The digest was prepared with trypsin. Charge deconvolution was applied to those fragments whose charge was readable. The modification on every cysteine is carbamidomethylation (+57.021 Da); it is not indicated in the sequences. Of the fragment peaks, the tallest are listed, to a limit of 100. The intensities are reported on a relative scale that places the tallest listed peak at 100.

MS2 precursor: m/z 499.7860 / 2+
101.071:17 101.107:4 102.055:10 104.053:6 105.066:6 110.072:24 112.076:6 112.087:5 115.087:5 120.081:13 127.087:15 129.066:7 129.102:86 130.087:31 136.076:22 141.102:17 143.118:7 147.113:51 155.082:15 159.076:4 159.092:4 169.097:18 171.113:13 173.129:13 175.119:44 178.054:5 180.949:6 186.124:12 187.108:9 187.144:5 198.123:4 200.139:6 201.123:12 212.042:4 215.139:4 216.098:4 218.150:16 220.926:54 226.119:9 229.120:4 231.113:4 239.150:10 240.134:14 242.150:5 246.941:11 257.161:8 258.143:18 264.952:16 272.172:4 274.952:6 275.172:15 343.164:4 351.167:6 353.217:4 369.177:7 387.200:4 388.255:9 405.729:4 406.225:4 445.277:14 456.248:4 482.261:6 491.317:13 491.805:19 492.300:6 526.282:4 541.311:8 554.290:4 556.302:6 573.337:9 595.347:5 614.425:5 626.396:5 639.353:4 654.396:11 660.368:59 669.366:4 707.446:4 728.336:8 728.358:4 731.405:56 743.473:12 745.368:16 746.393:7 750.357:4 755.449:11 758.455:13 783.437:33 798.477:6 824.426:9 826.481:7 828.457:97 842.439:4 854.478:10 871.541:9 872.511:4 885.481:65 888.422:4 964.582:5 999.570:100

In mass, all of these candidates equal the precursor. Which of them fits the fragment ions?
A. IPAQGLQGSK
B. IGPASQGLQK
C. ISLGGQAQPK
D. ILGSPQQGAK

Option B, IGPASQGLQK. Number of matched b and y ions: 2 for A, 11 for B, 4 for C and 4 for D.

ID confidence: 99%
Marked peaks: 101.071 [imm(Q)], 101.107 [imm(K)], 129.102 [y1-H2O+], 130.087 [y1-NH3+], 143.118 [a2+], 147.113 [y1+], 171.113 [b2+], 226.119 [internal-GPA], 257.161 [y2-H2O+], 258.143 [y2-NH3+], 275.172 [y2+], 388.255 [y3+], 405.729 [y8-H2O++], 445.277 [y4+], 554.290 [b6+], 573.337 [y5+], 660.368 [y6+], 731.405 [y7+], 828.457 [y8+], 885.481 [y9+]